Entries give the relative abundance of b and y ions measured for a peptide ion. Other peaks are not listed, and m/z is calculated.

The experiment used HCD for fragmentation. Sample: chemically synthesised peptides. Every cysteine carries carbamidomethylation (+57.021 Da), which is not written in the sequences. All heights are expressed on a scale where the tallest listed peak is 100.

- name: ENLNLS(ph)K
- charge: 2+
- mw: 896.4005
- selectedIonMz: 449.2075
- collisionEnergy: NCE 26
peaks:
147.113[33] y1
244.093[60] b2
314.111[48] y2
357.177[10] b3
427.195[16] y3
541.238[100] y4
654.322[74] y5
768.365[17] y6

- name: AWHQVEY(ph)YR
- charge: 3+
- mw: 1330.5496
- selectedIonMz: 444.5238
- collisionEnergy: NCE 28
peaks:
175.119[26] y1
258.124[6] b2
262.124[2] b4^2
338.182[31] y2
395.183[22] b3
405.165[2] y5^2
523.241[25] b4
537.724[62] y7^2
581.212[100] y3
630.763[32] y8^2
710.255[80] y4
751.352[4] b6
809.323[34] y5
937.382[9] y6
1074.440[2] y7

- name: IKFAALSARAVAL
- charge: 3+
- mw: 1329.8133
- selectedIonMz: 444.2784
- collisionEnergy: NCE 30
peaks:
132.102[100] y1
203.139[43] y2
242.186[34] b2
322.710[1] b6^2
344.211[1] y7^2
389.255[17] b3
460.292[6] b4
479.795[11] b9^2
515.314[34] b10^2
529.346[11] y5
531.329[26] b5
564.848[19] b11^2
600.383[31] y6
609.372[3] y12^2
644.413[6] b6
687.415[73] y7
800.499[6] y8
871.536[3] y9
942.573[2] y10
1029.620[3] b10
1128.689[1] b11

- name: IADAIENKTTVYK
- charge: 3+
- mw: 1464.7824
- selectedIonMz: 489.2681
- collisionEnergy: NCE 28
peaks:
147.113[64] y1
185.128[55] b2
300.155[28] b3
310.176[52] y2
371.193[34] b4
409.245[13] y3
427.243[8] y7^2
491.764[13] y8^2
510.292[30] y4
548.306[36] y9^2
583.824[60] y10^2
611.340[54] y5
613.319[13] b6
641.338[39] y11^2
676.856[100] y12^2
853.478[39] y7
982.520[63] y8
1095.604[10] y9

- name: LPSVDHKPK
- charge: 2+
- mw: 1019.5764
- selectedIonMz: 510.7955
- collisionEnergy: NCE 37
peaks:
147.113[23] y1
211.144[19] b2
244.166[83] y2
298.176[8] b3
312.677[3] y5^2
362.211[3] y6^2
372.261[18] y3
405.727[17] y7^2
454.253[100] y8^2
509.319[26] y4
512.271[5] b5
624.346[30] y5
649.330[8] b6
723.415[19] y6
777.425[11] b7
810.447[49] y7
907.500[18] y8

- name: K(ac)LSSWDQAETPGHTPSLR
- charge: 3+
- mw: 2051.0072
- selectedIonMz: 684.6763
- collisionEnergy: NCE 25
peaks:
175.119[2] y1
284.197[19] b2
371.229[6] b3
432.738[7] y8^2
444.217[1] b7^2
458.261[1] b4
472.288[5] y4
483.262[7] y9^2
544.256[1] b9^2
547.783[1] y10^2
573.336[3] y5
583.302[3] y11^2
647.331[4] y12^2
704.844[10] y13^2
710.394[1] y6
759.367[1] b6
797.884[11] y14^2
841.400[20] y15^2
864.469[12] y8
884.916[100] y16^2
887.426[1] b7
941.458[10] y17^2
965.516[5] y9
1094.559[1] y10